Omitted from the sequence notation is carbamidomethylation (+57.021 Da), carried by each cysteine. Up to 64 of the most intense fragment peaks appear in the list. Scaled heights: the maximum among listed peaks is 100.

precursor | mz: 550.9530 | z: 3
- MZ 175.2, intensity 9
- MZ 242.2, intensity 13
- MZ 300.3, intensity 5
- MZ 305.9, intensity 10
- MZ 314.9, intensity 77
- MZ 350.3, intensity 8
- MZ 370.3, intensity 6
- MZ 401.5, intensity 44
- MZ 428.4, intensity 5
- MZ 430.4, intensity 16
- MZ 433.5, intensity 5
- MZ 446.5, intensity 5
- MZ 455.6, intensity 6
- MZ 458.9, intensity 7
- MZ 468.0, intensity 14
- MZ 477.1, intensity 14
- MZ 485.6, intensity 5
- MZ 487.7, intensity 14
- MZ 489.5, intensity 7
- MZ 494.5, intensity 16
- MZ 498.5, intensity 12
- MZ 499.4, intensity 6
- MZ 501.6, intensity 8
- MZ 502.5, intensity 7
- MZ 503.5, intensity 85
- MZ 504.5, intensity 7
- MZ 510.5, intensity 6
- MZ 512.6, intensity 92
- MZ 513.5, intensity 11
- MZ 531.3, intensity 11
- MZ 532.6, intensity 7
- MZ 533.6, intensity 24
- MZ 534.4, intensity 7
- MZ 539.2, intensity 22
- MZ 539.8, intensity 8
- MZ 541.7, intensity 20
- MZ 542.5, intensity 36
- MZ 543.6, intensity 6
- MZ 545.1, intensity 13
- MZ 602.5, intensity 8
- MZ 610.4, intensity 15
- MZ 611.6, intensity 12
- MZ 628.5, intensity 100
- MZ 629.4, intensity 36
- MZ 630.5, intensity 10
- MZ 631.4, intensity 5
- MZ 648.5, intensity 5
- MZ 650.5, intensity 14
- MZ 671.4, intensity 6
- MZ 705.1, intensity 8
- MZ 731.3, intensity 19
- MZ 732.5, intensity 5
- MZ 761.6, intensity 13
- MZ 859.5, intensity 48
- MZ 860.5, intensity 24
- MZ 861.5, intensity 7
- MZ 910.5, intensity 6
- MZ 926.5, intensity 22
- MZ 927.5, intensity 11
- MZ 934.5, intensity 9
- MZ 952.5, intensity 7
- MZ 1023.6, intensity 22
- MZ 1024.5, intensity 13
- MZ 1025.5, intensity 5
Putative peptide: IIGHEEDASAPTGVVR, probability 90%
Modifications: none
Molecular formula: C70H115N21O25
Matched intensity: 54%
Observed mass: 1649.837 Da
Explained peaks:
175.2: y1
430.4: y4
531.3: y5
628.5: y6
314.9: y6 2+
350.3: y7 2+
433.5: b8 2+
952.5: b9
477.1: b9 2+
1023.6: b10
512.6: b10 2+
610.4: y6-H2O
542.5: y11-H2O 2+
934.5: b9-H2O
468.0: b9-H2O 2+
503.5: b10-H2O 2+
602.5: b12-H2O 2+
545.1: precursor-H2O 3+
629.4: y6 iso1
1024.5: b10 iso1

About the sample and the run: Sample origin: Rattus norvegicus. Conditions of this sample: material: neonatal rat cardiomyocytes, membrane protein fraction. Enzyme: trypsin. The mass spectrometer was Orbitrap Fusion Lumos. Expect fragment mass errors of up to 0.5 m/z.